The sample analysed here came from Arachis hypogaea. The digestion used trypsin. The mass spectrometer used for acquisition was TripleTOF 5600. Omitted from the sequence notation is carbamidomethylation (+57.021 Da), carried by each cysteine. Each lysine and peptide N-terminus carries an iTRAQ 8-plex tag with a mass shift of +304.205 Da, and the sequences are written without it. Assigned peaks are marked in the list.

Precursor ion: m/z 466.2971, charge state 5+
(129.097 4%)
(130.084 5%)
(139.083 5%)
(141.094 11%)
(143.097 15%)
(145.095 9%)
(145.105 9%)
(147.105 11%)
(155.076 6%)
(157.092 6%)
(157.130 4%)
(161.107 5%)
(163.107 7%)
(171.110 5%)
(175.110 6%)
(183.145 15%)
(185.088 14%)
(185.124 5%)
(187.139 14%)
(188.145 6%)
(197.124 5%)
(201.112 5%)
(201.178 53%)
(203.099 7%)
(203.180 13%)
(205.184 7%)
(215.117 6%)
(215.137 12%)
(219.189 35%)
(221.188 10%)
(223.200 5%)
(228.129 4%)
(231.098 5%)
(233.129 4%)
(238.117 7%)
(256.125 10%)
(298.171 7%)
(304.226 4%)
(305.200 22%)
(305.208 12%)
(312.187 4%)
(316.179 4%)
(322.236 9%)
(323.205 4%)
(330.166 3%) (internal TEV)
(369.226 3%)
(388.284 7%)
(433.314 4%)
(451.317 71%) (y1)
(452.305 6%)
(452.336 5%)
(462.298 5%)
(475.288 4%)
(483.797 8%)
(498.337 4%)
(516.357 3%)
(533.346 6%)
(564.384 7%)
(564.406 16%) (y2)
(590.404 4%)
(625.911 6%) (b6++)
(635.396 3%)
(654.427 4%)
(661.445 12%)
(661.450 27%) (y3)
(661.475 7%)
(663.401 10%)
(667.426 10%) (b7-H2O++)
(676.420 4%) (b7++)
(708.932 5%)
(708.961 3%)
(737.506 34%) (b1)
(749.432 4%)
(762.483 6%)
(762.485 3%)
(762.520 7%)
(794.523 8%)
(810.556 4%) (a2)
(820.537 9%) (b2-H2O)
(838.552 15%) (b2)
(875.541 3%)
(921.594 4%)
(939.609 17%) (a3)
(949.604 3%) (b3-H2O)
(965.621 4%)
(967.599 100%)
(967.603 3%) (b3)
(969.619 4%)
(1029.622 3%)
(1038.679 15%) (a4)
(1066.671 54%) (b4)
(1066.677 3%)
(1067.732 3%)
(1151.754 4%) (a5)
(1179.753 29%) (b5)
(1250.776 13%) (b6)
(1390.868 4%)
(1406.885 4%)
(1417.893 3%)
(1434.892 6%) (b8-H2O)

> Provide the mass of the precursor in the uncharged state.
It is 2326.449 Da, since (m/z − 1.00728) × 5 gives that value.

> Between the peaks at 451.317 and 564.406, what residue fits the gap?
It works out to 113.089, which fits leucine or isoleucine (L/I) (residue mass 113.084).

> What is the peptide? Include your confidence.
KTEVLATTITPLK
How sure: 99%